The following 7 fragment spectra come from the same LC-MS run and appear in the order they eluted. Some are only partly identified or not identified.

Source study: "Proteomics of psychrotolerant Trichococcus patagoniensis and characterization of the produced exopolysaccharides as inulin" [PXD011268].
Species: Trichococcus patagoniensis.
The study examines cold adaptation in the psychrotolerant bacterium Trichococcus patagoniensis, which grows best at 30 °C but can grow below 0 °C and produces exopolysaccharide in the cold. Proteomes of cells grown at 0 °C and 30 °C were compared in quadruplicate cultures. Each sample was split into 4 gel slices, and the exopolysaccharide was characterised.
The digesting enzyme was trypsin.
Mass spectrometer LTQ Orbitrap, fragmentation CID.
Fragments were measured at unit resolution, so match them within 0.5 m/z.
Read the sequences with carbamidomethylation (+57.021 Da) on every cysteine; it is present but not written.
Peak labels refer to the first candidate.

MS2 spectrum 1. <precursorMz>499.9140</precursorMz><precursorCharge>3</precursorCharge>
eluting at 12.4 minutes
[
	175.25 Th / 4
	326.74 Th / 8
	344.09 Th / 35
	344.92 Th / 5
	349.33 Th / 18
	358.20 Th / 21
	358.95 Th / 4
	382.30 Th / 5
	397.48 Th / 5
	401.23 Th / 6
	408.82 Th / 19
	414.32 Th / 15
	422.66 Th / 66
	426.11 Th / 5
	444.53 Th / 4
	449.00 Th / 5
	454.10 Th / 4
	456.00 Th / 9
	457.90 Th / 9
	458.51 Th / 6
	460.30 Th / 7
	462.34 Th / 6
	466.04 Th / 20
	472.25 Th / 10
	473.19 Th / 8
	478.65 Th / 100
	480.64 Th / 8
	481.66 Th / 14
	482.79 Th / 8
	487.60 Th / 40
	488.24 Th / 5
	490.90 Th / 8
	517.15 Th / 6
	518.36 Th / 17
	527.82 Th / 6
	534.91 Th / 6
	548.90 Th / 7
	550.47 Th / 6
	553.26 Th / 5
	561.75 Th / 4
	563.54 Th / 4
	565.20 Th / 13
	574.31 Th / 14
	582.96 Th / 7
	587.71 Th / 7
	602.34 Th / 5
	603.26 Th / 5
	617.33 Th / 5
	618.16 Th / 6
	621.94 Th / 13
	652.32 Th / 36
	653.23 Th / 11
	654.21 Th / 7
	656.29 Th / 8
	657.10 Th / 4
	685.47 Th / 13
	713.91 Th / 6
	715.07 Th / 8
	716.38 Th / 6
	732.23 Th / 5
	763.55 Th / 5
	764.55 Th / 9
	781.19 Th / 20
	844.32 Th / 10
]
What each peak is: y5 (565.20), y6 (652.32), y6(2+) (326.74), y7 (781.19), y11(2+) (656.29), b4 (488.24), b5 (602.34), b6(2+) (358.20), b7 (844.32), b7(2+) (422.66), b8(2+) (466.04), b6-18(2+) or y3 (349.33), b10(2+) or a5 (574.31), y6 iso1 (653.23)
Peptide matches:
1. ALRM[Oxidation]NLESSESSR selected as M+2 - very high
PTMs: oxidation on M4
Molecular formula: C58H102N20O24S
Matched intensity: 33%
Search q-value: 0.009
Order not shown by the fragments: A1-L2, R3-M4, S9-R13

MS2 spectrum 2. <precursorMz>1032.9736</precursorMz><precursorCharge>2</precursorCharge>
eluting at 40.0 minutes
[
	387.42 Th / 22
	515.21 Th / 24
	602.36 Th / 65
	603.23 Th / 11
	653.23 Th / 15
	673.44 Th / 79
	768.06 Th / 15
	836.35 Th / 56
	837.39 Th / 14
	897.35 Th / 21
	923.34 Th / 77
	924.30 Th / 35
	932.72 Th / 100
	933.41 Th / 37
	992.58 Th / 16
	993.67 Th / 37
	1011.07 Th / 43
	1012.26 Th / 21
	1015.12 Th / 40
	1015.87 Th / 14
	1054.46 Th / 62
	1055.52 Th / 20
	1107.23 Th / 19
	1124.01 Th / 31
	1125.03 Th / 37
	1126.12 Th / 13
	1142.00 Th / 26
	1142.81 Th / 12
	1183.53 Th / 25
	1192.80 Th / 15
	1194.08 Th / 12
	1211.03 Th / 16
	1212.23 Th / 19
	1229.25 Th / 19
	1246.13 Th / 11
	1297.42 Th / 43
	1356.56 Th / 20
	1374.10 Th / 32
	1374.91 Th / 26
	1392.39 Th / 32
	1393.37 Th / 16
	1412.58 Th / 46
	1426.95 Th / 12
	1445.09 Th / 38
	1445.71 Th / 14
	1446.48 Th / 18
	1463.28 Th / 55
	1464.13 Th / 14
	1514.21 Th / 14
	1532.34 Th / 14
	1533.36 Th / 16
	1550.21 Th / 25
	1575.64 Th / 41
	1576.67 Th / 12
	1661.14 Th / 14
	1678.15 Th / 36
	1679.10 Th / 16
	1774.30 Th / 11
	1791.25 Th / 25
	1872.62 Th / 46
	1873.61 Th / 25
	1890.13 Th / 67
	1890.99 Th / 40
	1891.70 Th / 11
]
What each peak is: y3 (387.42), y4 (515.21), y5 (602.36), y6 (673.44), y7 (836.35), y8 (923.34), y9 (1054.46), y10 (1183.53), y11 (1297.42), y12 (1412.58), y13 (1575.64), y14(2+) (897.35), y15(2+) (932.72), b5 (653.23), b6 (768.06), b8 (1011.07), b10 (1229.25), b11 (1392.39), b12 (1463.28), b10-17 (1212.23), b12-17 (1446.48), b13-17 (1533.36), b16-18 (1872.62), y5 iso1 (603.23), y7 iso1 (837.39), y8 iso1 (924.30), b8 iso1 (1012.26), y9 iso1 (1055.52), b11 iso1 (1393.37), b12 iso1 (1464.13), y13 iso1 (1576.67), b16-18 iso1 (1873.61)
Peptide matches:
1. TVAW[Dioxidation]YDNEMSYASQLVR - high
PTMs: dioxidation on W4
Molecular formula: C90H133N23O31S
Matched intensity: 60%
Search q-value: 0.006
Order not shown by the fragments: T1-V2, L15-R17

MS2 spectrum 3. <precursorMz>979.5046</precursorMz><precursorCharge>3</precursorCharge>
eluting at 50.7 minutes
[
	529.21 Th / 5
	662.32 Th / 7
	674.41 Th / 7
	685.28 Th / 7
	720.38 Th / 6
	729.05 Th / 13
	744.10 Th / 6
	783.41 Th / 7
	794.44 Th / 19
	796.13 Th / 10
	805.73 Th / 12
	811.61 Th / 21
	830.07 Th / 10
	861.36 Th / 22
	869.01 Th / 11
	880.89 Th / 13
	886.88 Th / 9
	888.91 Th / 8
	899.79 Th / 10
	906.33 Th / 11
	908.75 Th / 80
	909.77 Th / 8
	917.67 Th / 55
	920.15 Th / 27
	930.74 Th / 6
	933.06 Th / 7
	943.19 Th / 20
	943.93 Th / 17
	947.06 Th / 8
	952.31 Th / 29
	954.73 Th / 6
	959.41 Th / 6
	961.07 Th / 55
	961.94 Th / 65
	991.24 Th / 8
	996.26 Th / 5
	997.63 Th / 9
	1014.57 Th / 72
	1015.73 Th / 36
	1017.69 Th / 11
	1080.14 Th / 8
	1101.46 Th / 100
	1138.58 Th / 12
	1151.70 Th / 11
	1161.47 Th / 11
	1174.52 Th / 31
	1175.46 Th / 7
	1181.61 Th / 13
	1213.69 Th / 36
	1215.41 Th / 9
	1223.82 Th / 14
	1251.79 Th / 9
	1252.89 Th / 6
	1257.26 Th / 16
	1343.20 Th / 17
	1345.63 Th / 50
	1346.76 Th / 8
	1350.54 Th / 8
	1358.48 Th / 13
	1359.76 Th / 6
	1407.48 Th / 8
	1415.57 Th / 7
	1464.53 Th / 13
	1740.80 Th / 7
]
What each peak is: y10 (1014.57), y11 (1101.46), y14 (1358.48), y17(2+) (880.89), y18(2+) (930.74), y22(2+) (1151.70), b15(2+) (861.36), b17(2+) (961.94), b21(2+) (1174.52), b25(2+) (1359.76), y10-17 (997.63), y25-18(2+) (1345.63), b25-18(2+) (1350.54), y9 or b16(2+) (917.67), y10 iso1 (1015.73)
Peptide matches:
1. NIYDKLTLDVWTDGSISPEEAVSLAAK selected as M+1 - very high
PTMs: none
Molecular formula: C131H207N31O45
Matched intensity: 43%
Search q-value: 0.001
Order not shown by the fragments: N1-K5, L6-D9, W11-D13, G14-S15, P18-A21, V22-A25, A26-K27

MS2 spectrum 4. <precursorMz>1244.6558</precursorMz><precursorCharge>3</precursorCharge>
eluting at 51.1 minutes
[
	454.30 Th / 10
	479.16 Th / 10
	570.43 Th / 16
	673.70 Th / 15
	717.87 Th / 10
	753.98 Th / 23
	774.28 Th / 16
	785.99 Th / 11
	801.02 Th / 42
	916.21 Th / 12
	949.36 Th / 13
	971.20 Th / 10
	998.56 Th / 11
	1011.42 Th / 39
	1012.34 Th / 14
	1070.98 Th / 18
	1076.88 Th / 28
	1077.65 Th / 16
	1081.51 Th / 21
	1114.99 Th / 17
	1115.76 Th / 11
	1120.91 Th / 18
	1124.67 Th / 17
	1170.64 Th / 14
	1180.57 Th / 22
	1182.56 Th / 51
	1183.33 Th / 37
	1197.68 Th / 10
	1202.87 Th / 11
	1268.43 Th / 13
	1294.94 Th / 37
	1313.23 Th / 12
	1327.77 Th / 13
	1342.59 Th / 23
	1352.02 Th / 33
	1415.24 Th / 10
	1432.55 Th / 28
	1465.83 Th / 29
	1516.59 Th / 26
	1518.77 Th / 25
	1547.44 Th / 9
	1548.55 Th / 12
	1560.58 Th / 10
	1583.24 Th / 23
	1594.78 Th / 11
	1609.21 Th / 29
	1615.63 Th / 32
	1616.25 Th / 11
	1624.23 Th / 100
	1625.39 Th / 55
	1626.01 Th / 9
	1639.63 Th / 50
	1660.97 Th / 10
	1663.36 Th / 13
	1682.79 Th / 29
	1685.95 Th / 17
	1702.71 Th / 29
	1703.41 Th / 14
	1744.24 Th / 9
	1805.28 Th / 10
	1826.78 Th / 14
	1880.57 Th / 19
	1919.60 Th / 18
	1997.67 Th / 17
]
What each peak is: y13 (1432.55), y14 (1547.44), y14(2+) (774.28), y23(2+) (1294.94), y24(2+) (1352.02), y26(2+) (1465.83), y27(2+) (1516.59), y29(2+) (1624.23), y30(3+) (1120.91), b8 (801.02), b9 (916.21), b17 (1826.78), b18(2+) (971.20), b28(2+) (1518.77), b30(2+) (1639.63), b32(2+) (1744.24), y8(2+) or y4 (454.30), y27(3+) or b10-18 (1011.42), b24(2+) or y12-18 (1327.77), b13 or y24-18(2+) (1342.59)
Peptide matches:
1. LAADISETDLLAEVEKQNQDDSMHGILVQLPLPK selected as M+1 - very high
PTMs: none
Molecular formula: C162H268N42O56S
Matched intensity: 40%
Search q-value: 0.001
Order not shown by the fragments: L1-D4, S6-E7, A12-Q17, Q19-D20, S22-V28, Q29-L30, P31-L32, P33-K34

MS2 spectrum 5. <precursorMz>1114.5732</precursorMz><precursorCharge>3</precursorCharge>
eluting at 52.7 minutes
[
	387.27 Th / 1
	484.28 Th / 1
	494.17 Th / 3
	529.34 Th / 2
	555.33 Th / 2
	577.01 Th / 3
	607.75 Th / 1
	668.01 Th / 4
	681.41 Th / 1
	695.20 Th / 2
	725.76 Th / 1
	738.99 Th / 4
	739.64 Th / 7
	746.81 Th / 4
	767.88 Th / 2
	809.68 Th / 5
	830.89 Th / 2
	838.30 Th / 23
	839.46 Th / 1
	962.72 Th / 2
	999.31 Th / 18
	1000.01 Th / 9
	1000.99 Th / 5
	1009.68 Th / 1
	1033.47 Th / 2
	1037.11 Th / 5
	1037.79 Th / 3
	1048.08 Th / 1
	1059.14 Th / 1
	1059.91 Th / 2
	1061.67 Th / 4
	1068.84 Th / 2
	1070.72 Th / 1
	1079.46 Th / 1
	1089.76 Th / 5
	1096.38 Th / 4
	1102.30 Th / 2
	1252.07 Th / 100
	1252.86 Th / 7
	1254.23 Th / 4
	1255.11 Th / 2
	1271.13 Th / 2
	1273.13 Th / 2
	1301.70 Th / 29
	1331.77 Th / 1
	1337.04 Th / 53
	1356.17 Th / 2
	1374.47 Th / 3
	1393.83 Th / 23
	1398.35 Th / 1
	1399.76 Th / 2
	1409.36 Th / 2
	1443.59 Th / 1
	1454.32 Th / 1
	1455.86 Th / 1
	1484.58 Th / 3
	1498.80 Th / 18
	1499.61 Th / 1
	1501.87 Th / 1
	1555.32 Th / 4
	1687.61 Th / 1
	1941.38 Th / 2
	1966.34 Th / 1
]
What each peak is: y11 (1374.47), y23(2+) (1252.07), y24(2+) (1301.70), y25(2+) (1337.04), y26(2+) (1393.83), y28(2+) (1498.80), y28(3+) (999.31), y29(2+) (1555.32), y29(3+) (1037.11), b6 (668.01), b7 (738.99), b8 (838.30), b8 iso1 (839.46)
Peptide matches:
1. ACLPILAVPTTSGTAAEVTINYVITDENNHR selected as M+1 - high
PTMs: only the fixed ones
Molecular formula: C144H234N40O49S
Matched intensity: 70%
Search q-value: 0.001
Order not shown by the fragments: A1-C2, P4-I5, P9-I20, N21-R31

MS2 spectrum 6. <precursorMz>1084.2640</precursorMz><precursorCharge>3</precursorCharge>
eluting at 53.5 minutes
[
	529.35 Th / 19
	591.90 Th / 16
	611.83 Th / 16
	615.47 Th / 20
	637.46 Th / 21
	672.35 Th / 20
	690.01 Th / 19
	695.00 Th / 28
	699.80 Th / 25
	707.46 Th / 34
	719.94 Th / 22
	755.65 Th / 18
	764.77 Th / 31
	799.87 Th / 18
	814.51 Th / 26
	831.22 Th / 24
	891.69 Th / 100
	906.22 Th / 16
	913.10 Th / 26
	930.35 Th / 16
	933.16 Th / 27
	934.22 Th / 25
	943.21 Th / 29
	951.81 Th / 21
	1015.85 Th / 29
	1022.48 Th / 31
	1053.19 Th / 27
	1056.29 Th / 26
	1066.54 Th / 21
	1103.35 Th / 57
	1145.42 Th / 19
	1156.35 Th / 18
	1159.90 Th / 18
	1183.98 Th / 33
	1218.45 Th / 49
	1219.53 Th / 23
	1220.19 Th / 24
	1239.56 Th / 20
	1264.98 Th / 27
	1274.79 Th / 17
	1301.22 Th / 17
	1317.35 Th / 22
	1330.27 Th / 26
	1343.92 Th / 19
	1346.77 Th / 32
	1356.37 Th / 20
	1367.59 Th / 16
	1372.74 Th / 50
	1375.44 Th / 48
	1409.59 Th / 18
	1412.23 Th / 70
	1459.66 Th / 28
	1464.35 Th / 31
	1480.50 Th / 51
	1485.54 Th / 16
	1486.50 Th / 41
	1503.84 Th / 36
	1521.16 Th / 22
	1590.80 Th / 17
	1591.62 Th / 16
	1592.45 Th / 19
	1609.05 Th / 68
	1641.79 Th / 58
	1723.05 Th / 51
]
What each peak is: y8 (933.16), y10 (1103.35), y11 (1218.45), y12 (1317.35), y13 (1480.50), y24(3+) (891.69), b14(2+) (764.77), b15 (1641.79), b25(2+) (1412.23), b27(2+) (1503.84), b14-18(2+) (755.65), y11 iso1 (1219.53)
Peptide matches:
1. AVEYDPNRTANIALIQYVDGIKTYIIAPK selected as M+1 - moderate

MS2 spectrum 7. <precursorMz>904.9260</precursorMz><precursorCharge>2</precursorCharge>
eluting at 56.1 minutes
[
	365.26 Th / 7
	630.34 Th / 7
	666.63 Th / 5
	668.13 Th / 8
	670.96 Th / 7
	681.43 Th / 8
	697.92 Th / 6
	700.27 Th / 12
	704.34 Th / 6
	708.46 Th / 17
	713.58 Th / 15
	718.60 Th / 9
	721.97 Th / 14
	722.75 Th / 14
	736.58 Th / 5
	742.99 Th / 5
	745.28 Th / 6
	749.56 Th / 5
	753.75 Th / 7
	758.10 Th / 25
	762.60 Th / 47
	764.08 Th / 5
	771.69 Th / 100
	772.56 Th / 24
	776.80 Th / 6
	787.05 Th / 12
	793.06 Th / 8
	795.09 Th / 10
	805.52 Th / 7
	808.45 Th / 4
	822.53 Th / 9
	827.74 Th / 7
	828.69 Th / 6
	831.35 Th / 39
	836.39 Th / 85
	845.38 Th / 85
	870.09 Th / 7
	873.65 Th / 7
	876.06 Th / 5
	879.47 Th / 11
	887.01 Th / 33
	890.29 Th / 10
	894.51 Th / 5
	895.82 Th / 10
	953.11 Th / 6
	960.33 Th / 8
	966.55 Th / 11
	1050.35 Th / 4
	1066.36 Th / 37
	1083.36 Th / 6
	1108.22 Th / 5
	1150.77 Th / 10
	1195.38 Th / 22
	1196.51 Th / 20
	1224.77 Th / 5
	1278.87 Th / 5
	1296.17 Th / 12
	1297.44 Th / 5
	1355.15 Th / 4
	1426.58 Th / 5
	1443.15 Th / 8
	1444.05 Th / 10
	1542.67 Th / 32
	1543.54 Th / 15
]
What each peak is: b8 (745.28), b10 (953.11), b11 (1066.36), b12 (1195.38), b15 (1542.67), b15(2+) (771.69), b14-17 (1426.58), b16(2+) or y16-18(2+) (845.38), precursor-18(2+) (895.82), b12 iso1 (1196.51), b15 iso1 (1543.54)
Peptide matches:
1. TN[Deamidated]GEDGVAHAIETFVFT - high
PTMs: deamidation on N2
Molecular formula: C80H117N19O29
Matched intensity: 35%
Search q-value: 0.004
Order not shown by the fragments: T1-A8, H9-A10, T13-V15, F16-T17